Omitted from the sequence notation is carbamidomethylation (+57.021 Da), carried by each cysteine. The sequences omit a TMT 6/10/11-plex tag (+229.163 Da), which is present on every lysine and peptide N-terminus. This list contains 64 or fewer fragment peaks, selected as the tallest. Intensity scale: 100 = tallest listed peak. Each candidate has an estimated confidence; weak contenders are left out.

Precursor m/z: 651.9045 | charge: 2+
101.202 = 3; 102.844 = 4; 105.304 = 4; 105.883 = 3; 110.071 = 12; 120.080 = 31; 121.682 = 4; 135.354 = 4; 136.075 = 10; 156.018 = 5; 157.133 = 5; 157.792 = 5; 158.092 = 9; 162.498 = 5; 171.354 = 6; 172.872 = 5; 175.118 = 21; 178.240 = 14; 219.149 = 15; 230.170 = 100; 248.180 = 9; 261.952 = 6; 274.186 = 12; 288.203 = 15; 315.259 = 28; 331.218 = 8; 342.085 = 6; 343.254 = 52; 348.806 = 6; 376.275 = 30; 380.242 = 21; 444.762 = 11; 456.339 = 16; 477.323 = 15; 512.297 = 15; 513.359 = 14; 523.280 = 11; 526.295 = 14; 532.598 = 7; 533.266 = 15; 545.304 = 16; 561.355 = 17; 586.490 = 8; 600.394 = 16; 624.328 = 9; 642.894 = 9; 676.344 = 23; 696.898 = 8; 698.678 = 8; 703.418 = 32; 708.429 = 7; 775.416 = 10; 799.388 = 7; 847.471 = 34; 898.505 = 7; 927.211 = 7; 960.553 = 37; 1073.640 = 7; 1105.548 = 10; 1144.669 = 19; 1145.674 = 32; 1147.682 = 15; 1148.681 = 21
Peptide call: IIGSPETK (very high)
Modified residues: only the fixed ones; Chemical formula: C53[13C]8H105N11[15N]2O17; Monoisotopic mass: 1301.7960 Da; Intensity explained: 41%; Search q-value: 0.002; From protein: LIM domain 7 (LMO7, A0ABI7W017); Location: 1261-1268; Organism: Felis catus; Precursor neutral mass: 1301.794 Da
Interpreted peaks: {"cleaved tag": 230.170, "a1": 315.259, "b1": 343.254, "y1": 376.275, "b2": 456.339, "y2": 477.323, "b3": 513.359, "b4": 600.394, "precursor-18^2+": 642.894, "y4": 703.418, "y6": 847.471, "y7": 960.553}

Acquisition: Organism: Felis catus. Conditions of this sample: material: kidney medulla. Enzyme used for proteolysis: trypsin. The spectra were recorded on Orbitrap Fusion Lumos.